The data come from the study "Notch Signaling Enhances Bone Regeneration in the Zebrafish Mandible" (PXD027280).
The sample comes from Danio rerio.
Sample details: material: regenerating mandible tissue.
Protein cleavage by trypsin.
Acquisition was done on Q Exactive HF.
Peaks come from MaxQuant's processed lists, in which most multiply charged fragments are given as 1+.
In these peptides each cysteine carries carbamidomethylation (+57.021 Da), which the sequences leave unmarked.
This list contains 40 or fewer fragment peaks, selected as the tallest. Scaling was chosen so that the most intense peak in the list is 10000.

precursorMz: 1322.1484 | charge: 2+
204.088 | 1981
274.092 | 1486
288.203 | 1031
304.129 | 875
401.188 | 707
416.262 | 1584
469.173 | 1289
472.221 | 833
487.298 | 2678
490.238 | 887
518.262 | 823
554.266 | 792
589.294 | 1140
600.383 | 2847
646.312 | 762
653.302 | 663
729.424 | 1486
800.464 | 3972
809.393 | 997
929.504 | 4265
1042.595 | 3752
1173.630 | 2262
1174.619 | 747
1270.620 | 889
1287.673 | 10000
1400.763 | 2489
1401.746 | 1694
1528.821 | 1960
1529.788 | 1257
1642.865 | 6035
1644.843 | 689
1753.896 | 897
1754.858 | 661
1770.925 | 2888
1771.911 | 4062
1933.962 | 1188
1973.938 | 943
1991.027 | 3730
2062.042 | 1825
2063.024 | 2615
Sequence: YSAM(ox)LAGYQNQINMLEAELAQLR
Reliability: almost certain, 99%
Formula: C114H183N31O37S2; Calculated mass: 2642.2833 Da; Organism: Danio rerio; Observed mass: 2642.282 Da
Peak identities: y2 = 288.203; b3-H2O = 304.129; y3 = 416.262; b4 = 469.173; y4 = 487.298; b5-CH4SO = 518.262; b6-CH4SO = 589.294; y5 = 600.383; b6 = 653.302; y6 = 729.424; y7 = 800.464; y8 = 929.504; y9 = 1042.595; y10 = 1173.630; y11 = 1287.673; y12 = 1400.763; y13 = 1528.821; y14 = 1642.865; y15-NH3 = 1753.896; y15 = 1770.925; y16 = 1933.962; y17 = 1991.027; y18 = 2062.042